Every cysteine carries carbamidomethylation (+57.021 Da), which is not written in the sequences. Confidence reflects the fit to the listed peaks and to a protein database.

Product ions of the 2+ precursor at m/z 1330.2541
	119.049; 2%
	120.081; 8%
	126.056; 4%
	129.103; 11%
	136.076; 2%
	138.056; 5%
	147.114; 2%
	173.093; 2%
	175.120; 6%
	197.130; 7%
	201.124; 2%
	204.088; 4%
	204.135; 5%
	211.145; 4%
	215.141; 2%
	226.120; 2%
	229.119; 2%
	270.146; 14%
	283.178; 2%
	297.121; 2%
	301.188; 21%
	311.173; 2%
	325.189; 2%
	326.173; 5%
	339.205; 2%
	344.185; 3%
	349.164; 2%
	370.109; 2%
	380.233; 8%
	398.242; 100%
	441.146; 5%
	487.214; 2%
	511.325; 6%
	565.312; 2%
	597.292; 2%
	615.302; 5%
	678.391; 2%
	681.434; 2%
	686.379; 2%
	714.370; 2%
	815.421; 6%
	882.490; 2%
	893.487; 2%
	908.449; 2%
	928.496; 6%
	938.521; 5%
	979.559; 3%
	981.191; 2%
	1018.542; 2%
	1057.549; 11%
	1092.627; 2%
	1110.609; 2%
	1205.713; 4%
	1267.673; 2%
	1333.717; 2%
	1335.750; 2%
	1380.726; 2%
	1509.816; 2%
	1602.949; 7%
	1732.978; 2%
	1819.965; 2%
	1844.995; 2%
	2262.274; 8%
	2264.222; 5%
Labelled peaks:
147.114	y1
204.135	y2
301.188	y3
398.242	y4
511.325	y5
681.434	y7
938.521	y9
1602.949	y15
215.141	b2
344.185	b3
686.379	b6
815.421	b7
928.496	b8
1057.549	b9
1267.673	b11
1509.816	b13
1018.542	b18^2
2262.274	b20
129.103	y1-H2O
283.178	y3-H2O
380.233	y4-H2O
197.130	b2-H2O
326.173	b3-H2O
201.124	int(EV-CO)
211.145	int(PL)
229.119	int(EV)
Top candidate: LTEVKDELEPLLELVEQGIIPPGK
Conf.: high
Molecular formula: C121H203N27O39
Theoretical neutral mass: 2658.4731 Da
Mass error: +7.7 ppm
Intensity explained: 67%
Bond coverage: 16 of 23
Protein: Something about silencing protein 10 (UTP3, Q9NQZ2)
Neutral mass: 2658.494 Da
Order taken from the database: L1-T2, V4-D6, P10-L11, L12-E13, L14-V15, E16-Q17

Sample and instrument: Organism: Homo sapiens. Conditions of this sample: material: cell line; strain: IOSE397. Proteolysis: trypsin. Precursors were fragmented using HCD.